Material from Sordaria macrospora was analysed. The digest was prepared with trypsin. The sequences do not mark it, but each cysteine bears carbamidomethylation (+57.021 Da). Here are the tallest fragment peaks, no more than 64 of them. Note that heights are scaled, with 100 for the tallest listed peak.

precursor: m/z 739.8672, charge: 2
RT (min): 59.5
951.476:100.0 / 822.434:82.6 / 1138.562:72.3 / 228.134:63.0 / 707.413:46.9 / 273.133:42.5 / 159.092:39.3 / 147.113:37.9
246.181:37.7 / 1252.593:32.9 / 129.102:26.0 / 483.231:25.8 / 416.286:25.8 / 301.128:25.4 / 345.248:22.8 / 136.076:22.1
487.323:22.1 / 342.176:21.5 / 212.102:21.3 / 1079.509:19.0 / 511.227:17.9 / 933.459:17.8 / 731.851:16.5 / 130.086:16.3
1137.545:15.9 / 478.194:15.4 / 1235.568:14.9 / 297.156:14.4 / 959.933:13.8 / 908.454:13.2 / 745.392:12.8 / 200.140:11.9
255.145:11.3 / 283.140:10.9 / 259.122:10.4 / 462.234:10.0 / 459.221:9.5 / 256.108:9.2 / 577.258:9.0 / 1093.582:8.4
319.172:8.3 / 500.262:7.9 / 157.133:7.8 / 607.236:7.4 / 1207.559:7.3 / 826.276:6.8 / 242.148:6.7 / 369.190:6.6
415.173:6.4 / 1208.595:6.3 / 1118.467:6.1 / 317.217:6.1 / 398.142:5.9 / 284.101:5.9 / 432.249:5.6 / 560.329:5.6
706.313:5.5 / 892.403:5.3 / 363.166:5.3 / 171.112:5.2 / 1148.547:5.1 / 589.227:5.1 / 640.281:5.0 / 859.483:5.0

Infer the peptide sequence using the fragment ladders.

With a charge of 2+, the precursor at m/z 739.8672 amounts to 1477.720 Da as a neutral molecule.

Starting from water plus a proton (19.018), the y series reads from the C-terminus:
y1 147.113: +128.095 = K
y2 246.181: +99.068 = V
y3 345.248: +99.067 = V
y4 416.286: +71.038 = A
y5 487.323: +71.037 = A
y7 707.413: +220.090 = a gap that may be G + Y (this step gives no order)
y8 822.434: +115.021 = D
y9 951.476: +129.042 = E
y10 1137.545: +186.069 = W
From the last y ion to the whole peptide (MH+): 341.18 = an open gap

b ladder as read from the N-terminus, with a proton (1.007) as the base:
b ion 228.134: +227.127 = a gap that may be A + R, or L/I + N, or Q + V (this step gives no order)
b ion 342.176: +114.042 = N

These singly charged ions give only part of the sequence: {227.127}NWED{220.090}AAVVK.

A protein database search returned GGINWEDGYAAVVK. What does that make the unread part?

GGI weighs 227.127, for the gap of 227.127.
GY weighs 220.085, for the gap of 220.090.
Total: 1477.720 Da calculated, 1477.720 Da from the precursor.

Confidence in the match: 0.99
Peak labels: y1-H2O at 129.102, y1-NH3 at 130.086, Imm-Y at 136.076, y1 at 147.113, Imm-W at 159.092, internal GI at 171.112, a3 at 200.140, b3 at 228.134, internal AAV at 242.148, y2 at 246.181, internal NW-CO at 273.133, internal NW at 301.128, b4 at 342.176, y3 at 345.248, internal GYAA at 363.166, y4 at 416.286, y5 at 487.323, b5-NH3 at 511.227, y7 at 707.413, y8 at 822.434, y9-H2O at 933.459, y9 at 951.476, y10 at 1137.545